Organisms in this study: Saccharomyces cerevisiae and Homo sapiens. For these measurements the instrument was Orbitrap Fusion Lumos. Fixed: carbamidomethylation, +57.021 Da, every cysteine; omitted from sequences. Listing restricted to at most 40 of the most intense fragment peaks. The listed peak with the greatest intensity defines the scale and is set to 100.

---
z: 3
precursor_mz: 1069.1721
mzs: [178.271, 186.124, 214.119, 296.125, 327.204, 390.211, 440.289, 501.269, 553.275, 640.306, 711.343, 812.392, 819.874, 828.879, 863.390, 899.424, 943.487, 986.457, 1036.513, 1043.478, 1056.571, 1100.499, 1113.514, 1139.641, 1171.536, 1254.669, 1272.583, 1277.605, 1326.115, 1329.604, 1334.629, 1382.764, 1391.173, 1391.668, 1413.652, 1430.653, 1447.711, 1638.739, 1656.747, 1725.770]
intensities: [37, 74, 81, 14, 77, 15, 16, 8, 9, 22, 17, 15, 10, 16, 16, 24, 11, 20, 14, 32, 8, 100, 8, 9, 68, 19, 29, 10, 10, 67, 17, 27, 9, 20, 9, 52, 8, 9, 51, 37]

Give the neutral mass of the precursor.
In daltons, 3204.494, from (m/z − 1.00728) × 3.

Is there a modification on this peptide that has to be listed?
The answer is yes: phosphorylation on S13.

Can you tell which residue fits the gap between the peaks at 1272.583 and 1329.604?
Here the gap is 57.021, a match for glycine (G) with its residue mass of 57.021.

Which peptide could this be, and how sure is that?
NVLLNSLQKEDKS[Phospho]PETGTAGGSSTASYSAGR
How sure: confident

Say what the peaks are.
a2 186.124
b2 214.119
b3 327.204
y4 390.211
b4 440.289
internal-KEDK 501.269
y5 553.275
y6 640.306
y7 711.343
y8 812.392
y18-H2O++ 819.874
y18++ 828.879
y19-H3PO4++ 863.390
y9 899.424
y10 986.457
precursor-H3PO4+++ 1036.513
y11 1043.478
y12 1100.499
y23-H3PO4++ 1113.514
b10 1139.641
y13 1171.536
b11 1254.669
y14 1272.583
y26-H3PO4++ 1277.605
y15 1329.604
y27-H3PO4++ 1334.629
b12 1382.764
y28-H3PO4++ 1391.173
y28-H3PO4++ isotope 1391.668
y16 1430.653
y29-H3PO4++ 1447.711
y18-H2O 1638.739
y18 1656.747
y19-H3PO4 1725.770

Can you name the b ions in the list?
b2, b3, b4, b10, b11 and b12.

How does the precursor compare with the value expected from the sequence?
Against the calculated m/z of 1069.1718, the error is +0.3 ppm.

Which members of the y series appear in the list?
y4, y5, y6, y7, y8, y9, y10, y11, y12, y13, y14, y15, y16 and y18.